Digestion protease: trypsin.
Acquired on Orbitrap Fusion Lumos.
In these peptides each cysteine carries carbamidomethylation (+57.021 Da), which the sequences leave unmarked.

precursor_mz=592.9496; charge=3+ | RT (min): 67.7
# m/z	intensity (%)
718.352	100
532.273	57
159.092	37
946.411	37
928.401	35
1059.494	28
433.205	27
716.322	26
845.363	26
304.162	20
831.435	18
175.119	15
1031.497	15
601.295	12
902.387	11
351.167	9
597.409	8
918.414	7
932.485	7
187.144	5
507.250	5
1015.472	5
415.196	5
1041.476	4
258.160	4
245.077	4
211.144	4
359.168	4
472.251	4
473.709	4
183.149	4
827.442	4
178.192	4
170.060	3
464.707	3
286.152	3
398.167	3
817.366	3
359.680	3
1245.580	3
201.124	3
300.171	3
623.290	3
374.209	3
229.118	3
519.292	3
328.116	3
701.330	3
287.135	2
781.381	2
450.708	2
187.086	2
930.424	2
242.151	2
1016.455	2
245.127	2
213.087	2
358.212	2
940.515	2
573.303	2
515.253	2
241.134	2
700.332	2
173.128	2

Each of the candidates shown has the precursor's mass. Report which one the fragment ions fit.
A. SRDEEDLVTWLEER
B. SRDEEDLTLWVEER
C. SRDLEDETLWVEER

(C)

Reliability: confident, 99%
Fragment annotation: {"y5+": 718.352, "y4+": 532.273, "imm(W)": 159.092, "b8+": 946.411, "b8-H2O+": 928.401, "b9+": 1059.494, "y3+": 433.205, "b6+": 716.322, "b7+": 845.363, "y2+": 304.162, "y6+": 831.435, "y1+": 175.119, "a9+": 1031.497, "b5+": 601.295, "y5-NH3++": 351.167, "a8+": 918.414, "y7+": 932.485, "y3-H2O+": 415.196, "b9-H2O+": 1041.476, "int(ED)": 245.077, "b3+": 359.168, "b4+": 472.251, "b8++": 473.709, "b8-H2O++": 464.707, "y2-H2O+": 286.152, "a7+": 817.366, "y5++": 359.680, "b10+": 1245.580, "int(DL-CO)": 201.124, "int(LW)": 300.171, "b10++": 623.290, "int(DL)": 229.118, "y5-NH3+": 701.330, "y2-NH3+": 287.135, "a5+": 573.303}